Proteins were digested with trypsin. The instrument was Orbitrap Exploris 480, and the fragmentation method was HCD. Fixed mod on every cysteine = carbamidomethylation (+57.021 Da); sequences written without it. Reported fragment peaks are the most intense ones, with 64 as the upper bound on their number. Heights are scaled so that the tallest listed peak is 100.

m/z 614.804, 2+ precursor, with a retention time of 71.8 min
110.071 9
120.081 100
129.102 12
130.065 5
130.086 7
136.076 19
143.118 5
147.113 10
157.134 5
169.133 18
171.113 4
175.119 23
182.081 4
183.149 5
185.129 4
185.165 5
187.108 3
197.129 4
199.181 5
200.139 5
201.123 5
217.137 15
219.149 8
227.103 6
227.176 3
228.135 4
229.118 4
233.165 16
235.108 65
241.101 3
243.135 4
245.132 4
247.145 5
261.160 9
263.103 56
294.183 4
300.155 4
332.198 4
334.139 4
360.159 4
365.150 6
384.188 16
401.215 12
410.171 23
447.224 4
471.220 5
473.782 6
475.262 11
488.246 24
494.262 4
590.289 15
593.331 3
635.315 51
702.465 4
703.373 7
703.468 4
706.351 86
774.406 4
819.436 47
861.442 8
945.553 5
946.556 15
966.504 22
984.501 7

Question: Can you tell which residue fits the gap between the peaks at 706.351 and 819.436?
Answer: The residue mass of leucine or isoleucine (L/I) is 113.084, which matches the gap of 113.085.

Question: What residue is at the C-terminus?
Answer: Arginine, written R.

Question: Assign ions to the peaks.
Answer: Imm-F 120.081, int. LA-CO 157.134, y(1) 175.119, int. LA 185.129, int. PE 227.103, int. FL-CO 233.165, a(2) 235.108, int. FL 261.160, b(2) 263.103, int. FLA 332.198, y(3)-NH3 384.188, y(3) 401.215, b(3) 410.171, y(4)-NH3 471.220, y(4) 488.246, y(5) 635.315, y(6) 706.351, y(7) 819.436, y(8) 966.504

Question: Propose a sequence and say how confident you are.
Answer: DFFLAFSPER, 99%

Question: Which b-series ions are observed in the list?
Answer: b2 and b3.